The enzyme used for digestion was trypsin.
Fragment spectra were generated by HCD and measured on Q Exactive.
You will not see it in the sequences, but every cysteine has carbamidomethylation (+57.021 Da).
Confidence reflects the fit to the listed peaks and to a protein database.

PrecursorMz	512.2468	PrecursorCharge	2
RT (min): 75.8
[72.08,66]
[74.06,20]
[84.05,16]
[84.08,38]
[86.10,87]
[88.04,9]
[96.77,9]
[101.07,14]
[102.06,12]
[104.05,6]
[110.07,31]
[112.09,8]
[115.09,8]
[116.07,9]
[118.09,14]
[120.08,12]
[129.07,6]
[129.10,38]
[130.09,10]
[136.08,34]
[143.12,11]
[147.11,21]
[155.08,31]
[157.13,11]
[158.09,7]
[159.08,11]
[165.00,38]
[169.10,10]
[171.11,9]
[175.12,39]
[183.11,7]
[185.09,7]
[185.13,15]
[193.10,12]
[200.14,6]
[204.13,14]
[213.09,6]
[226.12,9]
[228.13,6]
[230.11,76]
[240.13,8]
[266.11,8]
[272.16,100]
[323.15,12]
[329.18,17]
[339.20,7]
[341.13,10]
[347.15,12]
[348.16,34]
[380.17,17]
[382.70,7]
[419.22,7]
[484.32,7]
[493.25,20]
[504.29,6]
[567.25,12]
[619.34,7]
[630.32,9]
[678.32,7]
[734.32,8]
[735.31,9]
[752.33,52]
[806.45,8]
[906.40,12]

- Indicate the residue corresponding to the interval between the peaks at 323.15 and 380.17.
  A residue mass of 57.02, that of glycine (G), matches the observed gap of 57.02.

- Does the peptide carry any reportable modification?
  Negative.

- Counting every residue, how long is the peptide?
  11 residues.

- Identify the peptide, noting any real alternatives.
  ANHGISGDPGV
ID confidence: very strong

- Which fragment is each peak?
  - 72.08: imm. V
- 86.10: imm. L/I
- 88.04: imm. D
- 110.07: imm. H
- 118.09: y1
- 158.09: a2
- 272.16: y3
- 323.15: b3
- 380.17: b4
- 493.25: b5
- 734.32: b8-H2O
- 735.31: b8-NH3
- 752.33: b8
- 906.40: b10

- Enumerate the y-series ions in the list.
  y1 and y3.

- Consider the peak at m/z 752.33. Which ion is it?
  m/z 752.33 corresponds to b8, i.e. the first 8 residues (ANHGISGD), charge 1+.

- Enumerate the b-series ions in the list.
  b3, b4, b5, b8 and b10.